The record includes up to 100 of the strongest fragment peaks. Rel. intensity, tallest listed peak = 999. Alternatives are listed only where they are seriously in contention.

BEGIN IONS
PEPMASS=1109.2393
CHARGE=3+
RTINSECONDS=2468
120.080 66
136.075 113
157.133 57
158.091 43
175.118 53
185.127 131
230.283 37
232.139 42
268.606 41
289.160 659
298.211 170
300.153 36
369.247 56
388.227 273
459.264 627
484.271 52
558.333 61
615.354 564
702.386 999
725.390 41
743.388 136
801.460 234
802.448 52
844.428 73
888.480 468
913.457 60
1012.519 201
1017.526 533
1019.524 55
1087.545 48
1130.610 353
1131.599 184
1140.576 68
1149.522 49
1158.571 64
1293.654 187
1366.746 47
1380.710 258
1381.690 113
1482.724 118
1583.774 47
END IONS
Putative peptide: ALLADSTATSVGALLGTSNTTSYIESVSGVAVGGR
Est. probability: 99%
Alternatives: n/a
Mods: none
Formula: C141H237N39O53
Error: -2.7 ppm
Explained intensity: 88%
Bonds covered: 21 of 34
Precursor neutral mass: 3324.696 Da
Annotation: Imm-Y (136.075); a2 (157.133); y1-NH3 (158.091); y1 (175.118); b2 (185.127); y2 (232.139); y3 (289.160); b3 (298.211); internal-LAD (300.153); b4 (369.247); y4 (388.227); y5 (459.264); b5 (484.271); y6 (558.333); y7 (615.354); y8 (702.386); b8 (743.388); y9 (801.460); b9 (844.428); y10 (888.480); b10-H2O (913.457); b11-H2O (1012.519); y11 (1017.526); b12 (1087.545); y12 (1130.610); b13-H2O (1140.576); y13 (1293.654); b15-H2O (1366.746); y14 (1380.710)

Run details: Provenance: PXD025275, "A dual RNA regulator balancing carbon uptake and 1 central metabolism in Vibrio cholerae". Sample source (organism): Vibrio cholerae O1 biovar El Tor str. N16961. Co-immunoprecipitation proteomics to identify proteins binding the small protein VcdP in Vibrio cholerae. Wild-type cells carrying an empty vector control or a SPA-tagged VcdP over-expression plasmid were pulled down with anti-FLAG antibody, in three replicates each. Conditions of this sample: material: cell lysate immunoprecipitate; genotype: wild type with SPA-tagged vcdP over-expression plasmid; treatment: anti-FLAG pull-down; medium: LB; time: mid-log phase. Proteins were digested with trypsin. The mass spectrometer used was Q Exactive Plus, with HCD as the fragmentation method.